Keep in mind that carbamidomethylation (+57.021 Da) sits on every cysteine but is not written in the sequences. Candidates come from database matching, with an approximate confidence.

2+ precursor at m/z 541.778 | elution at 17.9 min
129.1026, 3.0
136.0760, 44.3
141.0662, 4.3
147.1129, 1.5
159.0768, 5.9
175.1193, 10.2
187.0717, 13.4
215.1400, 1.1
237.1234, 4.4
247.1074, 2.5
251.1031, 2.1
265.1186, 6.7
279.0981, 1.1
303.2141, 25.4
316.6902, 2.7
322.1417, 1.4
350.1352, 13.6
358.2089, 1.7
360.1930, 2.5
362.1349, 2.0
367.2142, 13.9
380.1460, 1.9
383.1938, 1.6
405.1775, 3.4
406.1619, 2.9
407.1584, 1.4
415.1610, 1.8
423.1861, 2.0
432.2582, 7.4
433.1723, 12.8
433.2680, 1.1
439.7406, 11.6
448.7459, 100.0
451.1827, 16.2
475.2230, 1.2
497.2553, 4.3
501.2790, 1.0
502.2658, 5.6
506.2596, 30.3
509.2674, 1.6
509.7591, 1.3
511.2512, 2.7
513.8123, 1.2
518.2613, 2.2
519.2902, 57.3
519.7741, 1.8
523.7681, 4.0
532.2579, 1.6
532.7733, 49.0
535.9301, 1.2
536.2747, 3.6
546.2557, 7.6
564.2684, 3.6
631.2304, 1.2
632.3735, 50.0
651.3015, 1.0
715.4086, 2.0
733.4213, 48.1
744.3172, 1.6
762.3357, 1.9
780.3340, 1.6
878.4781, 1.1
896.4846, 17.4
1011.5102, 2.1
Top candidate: ADYTLSEKR
Confidence: 0.99
Modified residues: none
Formula: C46H75N13O17
Bonds covered: 8 of 8
Annotated peaks: 448.75: y7++ | 519.29: y4 | 632.37: y5 | 532.77: precursor-H2O++ | 733.42: y6 | 136.08: imm Y | 506.26: y8++ | 303.21: y2 | 896.48: y7 | 451.18: b4 | 367.21: y6++ | 350.14: b3 | 187.07: b2 | 433.17: b4-H2O | 439.74: y7-H2O++ | 175.12: y1 | 546.26: b5-H2O | 432.26: y3 | 265.12: int. YT | 159.08: a2 | 502.27: y4-NH3 | 237.12: int. YT-CO | 497.26: y8-H2O++ | 536.27: a5 | 564.27: b5 | 316.69: y5++ | 247.11: int. YT-H2O | 1011.51: y8 | 251.10: int. DY-CO | 715.41: y6-H2O | 362.13: int. DYT-H2O | 423.19: a4 | 762.34: b7-H2O | 380.15: int. DYT | 358.21: y6-H2O++ | 322.14: a3 | 878.48: y7-H2O | 279.10: int. DY | 215.14: int. TL | 651.30: b6 | 501.28: y4-H2O

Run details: Experimental condition: run type: standard. Peptides were fragmented with HCD. No biological sample was used; the peptides were synthesised.